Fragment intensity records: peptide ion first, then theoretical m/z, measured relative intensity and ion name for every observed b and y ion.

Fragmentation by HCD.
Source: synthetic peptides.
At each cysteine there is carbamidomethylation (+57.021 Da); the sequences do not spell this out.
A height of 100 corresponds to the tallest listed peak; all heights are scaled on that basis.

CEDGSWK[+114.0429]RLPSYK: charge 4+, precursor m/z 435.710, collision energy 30
147.113|81 y(1)
199.108|6 y(3)++
247.634|14 y(4)++
290.081|46 b(2)
310.176|29 y(2)
382.227|44 y(6)++
397.208|27 y(3)
397.893|18 y(8)+++
405.107|36 b(3)
426.903|30 y(9)+++
445.910|11 y(10)+++
462.129|26 b(4)
484.253|8 y(11)+++
494.261|100 y(4)
503.296|74 y(7)++
549.161|11 b(5)
596.335|42 y(8)++
607.345|15 y(5)
639.851|35 y(9)++
668.362|19 y(10)++
725.875|10 y(11)++

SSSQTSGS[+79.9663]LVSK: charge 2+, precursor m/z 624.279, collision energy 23
147.113|16 y(1)
175.071|21 b(2)
234.145|61 y(2)
262.103|4 b(3)
333.213|14 y(3)
390.162|27 b(4)
446.297|7 y(4)
491.210|35 b(5)
493.731|17 y(9)++
537.247|81 y(10)++
578.242|11 b(6)
580.763|9 y(11)++
613.296|12 y(5)
670.317|30 y(6)
757.349|87 y(7)
858.397|100 y(8)
986.455|6 y(9)
1014.414|11 b(10)
1073.487|19 y(10)

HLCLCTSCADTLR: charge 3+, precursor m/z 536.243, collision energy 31
175.119|21 y(1)
251.150|23 b(2)
262.636|4 b(4)++
288.203|8 y(2)
342.651|7 b(5)++
368.176|22 y(6)++
389.251|44 y(3)
393.175|13 b(6)++
411.181|48 b(3)
504.278|67 y(4)
524.265|66 b(4)
575.315|100 y(5)
684.296|30 b(5)
735.345|97 y(6)
785.343|15 b(6)
822.377|53 y(7)
872.375|7 b(7)
923.425|25 y(8)

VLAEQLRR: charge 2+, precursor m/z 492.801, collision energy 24
175.119|96 y(1)
213.160|74 b(2)
284.197|9 b(3)
286.685|63 y(4)++
386.725|15 y(6)++
443.267|42 y(7)++
572.363|12 y(4)
701.405|9 y(5)
772.442|38 y(6)
810.483|100 b(7)

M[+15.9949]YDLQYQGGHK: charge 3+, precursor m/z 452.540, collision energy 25
147.113|11 y(1)
199.611|6 y(4)++
263.640|2 y(5)++
284.172|6 y(2)
311.106|15 b(2)
341.193|6 y(3)
345.172|25 y(6)++
398.215|100 y(4)
409.201|15 y(7)++
426.133|28 b(3)
465.743|27 y(8)++
523.257|43 y(9)++
526.273|42 y(5)
539.217|30 b(4)
604.788|19 y(10)++
667.276|35 b(5)
689.337|63 y(6)
817.395|6 y(7)
830.339|5 b(6)

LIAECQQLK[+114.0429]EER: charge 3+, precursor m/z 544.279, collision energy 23
227.175|13 b(2)
298.213|1 b(3)
304.162|2 y(2)
433.204|4 y(3)
602.791|9 y(8)++
667.312|6 y(9)++
675.342|5 y(4)
702.830|100 y(10)++
759.372|10 y(11)++
788.426|3 y(5)
916.485|2 y(6)
1044.543|1 y(7)

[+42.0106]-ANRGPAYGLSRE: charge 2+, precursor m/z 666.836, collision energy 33
148.060|9 y(1)
228.098|8 b(2)
304.162|8 y(2)
384.199|59 b(3)
391.194|14 y(3)
441.220|17 b(4)
446.730|10 y(8)++
475.241|4 y(9)++
504.278|7 y(4)
553.291|7 y(10)++
561.299|40 y(5)
593.310|68 b(11)++
609.310|29 b(6)
610.313|10 y(11)++
724.362|33 y(6)
772.374|25 b(7)
795.400|9 y(7)
829.395|46 b(8)
892.452|52 y(8)
942.479|33 b(9)
949.474|100 y(9)
1029.511|18 b(10)

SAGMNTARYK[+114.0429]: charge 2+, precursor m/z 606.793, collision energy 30
159.076|21 b(2)
216.098|61 b(3)
261.156|13 y(1)
424.219|20 y(2)
499.248|14 y(7)++
527.759|21 y(8)++
651.357|47 y(4)
752.405|47 y(5)
789.367|22 b(8)
866.448|100 y(6)
997.488|34 y(7)
1054.510|41 y(8)

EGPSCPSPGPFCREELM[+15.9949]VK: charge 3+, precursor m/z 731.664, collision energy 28
147.113|2 y(1)
246.181|2 y(2)
506.301|1 y(4)
531.187|5 b(5)
662.823|2 y(10)++
691.334|2 y(11)++
739.860|29 y(12)++
783.376|10 y(13)++
831.903|100 y(14)++
911.918|11 y(15)++
955.434|6 y(16)++
1003.960|2 y(17)++

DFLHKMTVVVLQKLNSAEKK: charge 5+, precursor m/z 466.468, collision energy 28
147.113|29 y(1)
263.103|24 b(2)
275.208|12 y(2)
386.900|12 y(10)+++
395.227|12 y(7)++
404.250|12 y(3)
419.922|9 y(11)+++
452.945|9 y(12)+++
459.274|15 y(8)++
486.752|29 b(8)++
523.304|41 y(9)++
536.286|41 b(9)++
563.331|9 y(15)+++
579.846|100 y(10)++
585.821|15 b(10)++
629.380|62 y(11)++
642.363|9 b(11)++
676.362|9 y(6)
678.914|24 y(12)++
689.410|9 y(18)+++